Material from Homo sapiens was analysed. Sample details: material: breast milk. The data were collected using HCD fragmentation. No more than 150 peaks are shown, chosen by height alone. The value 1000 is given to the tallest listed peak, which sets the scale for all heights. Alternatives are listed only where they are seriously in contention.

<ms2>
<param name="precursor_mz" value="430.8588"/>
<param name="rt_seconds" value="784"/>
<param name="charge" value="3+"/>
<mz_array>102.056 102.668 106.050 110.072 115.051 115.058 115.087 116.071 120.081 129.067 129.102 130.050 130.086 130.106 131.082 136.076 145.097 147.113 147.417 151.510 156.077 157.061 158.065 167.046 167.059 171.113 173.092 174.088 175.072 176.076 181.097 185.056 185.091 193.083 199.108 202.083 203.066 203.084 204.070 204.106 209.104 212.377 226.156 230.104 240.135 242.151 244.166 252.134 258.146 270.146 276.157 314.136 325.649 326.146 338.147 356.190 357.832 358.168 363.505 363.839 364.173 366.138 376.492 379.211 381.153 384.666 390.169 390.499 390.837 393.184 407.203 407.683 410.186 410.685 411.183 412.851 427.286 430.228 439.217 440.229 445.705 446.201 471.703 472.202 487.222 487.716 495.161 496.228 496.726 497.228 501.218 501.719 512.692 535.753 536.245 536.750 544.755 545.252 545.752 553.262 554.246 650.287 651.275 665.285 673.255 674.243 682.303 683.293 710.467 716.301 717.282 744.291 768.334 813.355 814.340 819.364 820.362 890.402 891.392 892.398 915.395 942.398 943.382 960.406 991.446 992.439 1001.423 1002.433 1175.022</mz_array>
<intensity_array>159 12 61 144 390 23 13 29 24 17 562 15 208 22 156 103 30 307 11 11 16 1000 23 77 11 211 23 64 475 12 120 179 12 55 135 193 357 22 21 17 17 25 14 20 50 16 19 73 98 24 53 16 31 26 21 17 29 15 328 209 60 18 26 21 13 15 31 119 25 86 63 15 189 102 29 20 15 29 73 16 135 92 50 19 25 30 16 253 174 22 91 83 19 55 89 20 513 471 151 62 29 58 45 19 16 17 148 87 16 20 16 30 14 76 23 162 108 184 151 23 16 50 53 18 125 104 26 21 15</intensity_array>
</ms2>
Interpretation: SN(deam)PTAHENYEK
ID confidence: very high
Chemical formula: C54H79N15O22; Precursor mass error: +1.7 ppm; Matched intensity: 63%; Bonds covered: 9 of 10; From protein: Alpha-S1-casein (CSN1S1, P47710); Neutral mass: 1289.555 Da; Order not shown by the fragments: S1-N2
Marked peaks: imm E = 102.056; imm H = 110.072; y1-H2O = 129.102; y1-NH3 = 130.086; y1-H2O M+1 = 130.106; imm Y = 136.076; int. TA-CO = 145.097; y1 = 147.113; int. PT-CO = 171.113; int. TA = 173.092; a2 = 175.072; a2 M+1 = 176.076; int. PT-H2O = 181.097; b2-H2O = 185.056; int. PT = 199.108; b2 = 203.066; b2 M+1 = 204.070; int. AH = 209.104; int. PTA-H2O = 252.134; y2-H2O = 258.146; int. PTA = 270.146; y2 = 276.157; int. N(deam)PT = 314.136; int. AHE = 338.147; y9+++ = 363.505; y9+++ M+1 = 363.839; y9+++ M+2 = 364.173; int. HEN = 381.153; int. PTAH = 407.203; y6++ = 410.186; y6++ M+1 = 410.685; y6++ M+2 = 411.183; y3 = 439.217; y7++ = 445.705; y8-H2O++ = 487.222; y8-NH3++ = 487.716; y8++ = 496.228; y8++ M+1 = 496.726; y8++ M+2 = 497.228; y9-H2O++ = 535.753; int. PTAHE = 536.245; y9++ = 544.755; y9++ M+1 = 545.252; y9++ M+2 = 545.752; y4 = 553.262; int. PTAHEN = 650.287; y5-NH3 = 665.285; y5 = 682.303; y6 = 819.364; y6 M+1 = 820.362; y7 = 890.402; y8 = 991.446